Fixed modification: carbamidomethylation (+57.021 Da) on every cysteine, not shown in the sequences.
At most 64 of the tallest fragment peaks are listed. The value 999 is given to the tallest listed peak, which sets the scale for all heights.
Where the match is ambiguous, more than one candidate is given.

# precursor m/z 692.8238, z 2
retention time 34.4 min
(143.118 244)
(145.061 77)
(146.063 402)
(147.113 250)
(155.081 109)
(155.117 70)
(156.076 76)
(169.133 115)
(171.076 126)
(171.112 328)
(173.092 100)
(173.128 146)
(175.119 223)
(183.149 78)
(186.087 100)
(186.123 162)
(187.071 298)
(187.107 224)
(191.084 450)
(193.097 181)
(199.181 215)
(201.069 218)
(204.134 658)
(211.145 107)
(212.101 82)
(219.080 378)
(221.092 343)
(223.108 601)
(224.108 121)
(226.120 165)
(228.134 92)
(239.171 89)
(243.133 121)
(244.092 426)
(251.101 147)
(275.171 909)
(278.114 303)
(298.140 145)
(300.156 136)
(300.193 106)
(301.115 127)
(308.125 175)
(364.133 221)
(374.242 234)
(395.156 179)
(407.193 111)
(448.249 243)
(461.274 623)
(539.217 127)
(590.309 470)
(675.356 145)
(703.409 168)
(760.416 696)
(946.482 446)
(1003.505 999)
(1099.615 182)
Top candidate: MSYGGEGLESVAGK
Estimated probability: 0.99
Formula: C58H93N15O22S; Calculated mass: 1383.6340 Da; Precursor error: -0.7 ppm; Share of listed intensity explained: 74%; Cleavages seen: 11 of 13; Protein's organism: Madurella mycetomatis; Observed mass: 1383.633 Da; Peptide ends: one end was not made by the enzyme
Annotated peaks: y(1) = 147.113, y(2) = 204.134, y(3) = 275.171, y(4) = 374.242, y(5) = 461.274, y(6) = 590.309, y(7) = 703.409, y(8) = 760.416, y(10) = 946.482, y(11) = 1003.505, b(2) = 219.080, y(2)-H2O = 186.123, y(2)-NH3 = 187.107, b(2)-H2O = 201.069, b(3)-H2O = 364.133, a(2) = 191.084, internal-GL-CO = 143.118, internal-GL = 171.112, internal-GE = 187.071, internal-YG-CO = 193.097, internal-YG = 221.092, internal-SY-CO = 223.108, internal-VAG = 228.134, internal-LE = 243.133, internal-GGE = 244.092, internal-SY = 251.101, internal-YGG = 278.114, internal-EGL = 300.156, internal-GGEG = 301.115, internal-SYG = 308.125

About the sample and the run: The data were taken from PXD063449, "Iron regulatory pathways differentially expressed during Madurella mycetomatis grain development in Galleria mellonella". The sample was prepared from Madurella mycetomatis. Mycelia grown 7 days in iron-deplete medium, ground in liquid nitrogen, SDS lysis, FASP tryptic digest; 250 ng peptides on Dionex RSLCnano with Q Exactive, 2 h 13 min gradient, Top15 DDA; Proteome Discoverer search. Sample conditions: strain: MM55; material: mycelia; treatment: iron limitation; time: 7 days; medium: iron-deplete yeast nitrogen base with glucose and glutamine, pH 6.5; extract: SDS lysate, FASP tryptic digest. Proteins were cut into peptides with trypsin. Mass spectrometer: Q Exactive. Fragmentation method: HCD.